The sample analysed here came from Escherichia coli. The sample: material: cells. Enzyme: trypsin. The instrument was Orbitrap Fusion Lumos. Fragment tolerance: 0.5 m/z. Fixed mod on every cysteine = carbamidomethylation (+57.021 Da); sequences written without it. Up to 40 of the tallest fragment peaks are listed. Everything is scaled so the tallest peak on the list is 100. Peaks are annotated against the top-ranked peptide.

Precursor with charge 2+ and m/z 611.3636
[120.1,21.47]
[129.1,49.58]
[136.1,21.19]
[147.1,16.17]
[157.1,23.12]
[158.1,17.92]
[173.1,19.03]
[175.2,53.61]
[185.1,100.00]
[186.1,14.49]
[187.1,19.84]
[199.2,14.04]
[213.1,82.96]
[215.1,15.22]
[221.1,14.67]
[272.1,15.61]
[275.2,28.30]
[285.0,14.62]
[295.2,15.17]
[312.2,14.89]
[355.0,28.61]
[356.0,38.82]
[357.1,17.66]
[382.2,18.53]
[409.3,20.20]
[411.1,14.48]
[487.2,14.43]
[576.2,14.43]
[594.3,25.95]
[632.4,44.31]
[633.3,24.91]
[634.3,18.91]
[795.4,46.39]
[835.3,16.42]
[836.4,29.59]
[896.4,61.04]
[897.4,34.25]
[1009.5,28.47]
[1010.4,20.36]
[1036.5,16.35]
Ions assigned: 147.1: y1 | 275.2: y2 | 632.4: y7 | 795.4: y8 | 896.4: y9 | 1009.5: y10 | 213.1: b2 | 129.1: y1-H2O | 409.3: b4-H2O | 185.1: a2 | 136.1: Y immonium | 897.4: y9 iso1 | 1010.4: y10 iso1
Assignment: VLITYGGGSVKK
How sure: 99%
Also possible: n/a
Mass error: -0.2 ppm | Backbone bonds with an ion: 6 of 11 | From protein: NADPH-dependent aldehyde reductase YqhD (yqhD, Q46856) | Position in protein: 32-43 | Observed mass: 1220.713 Da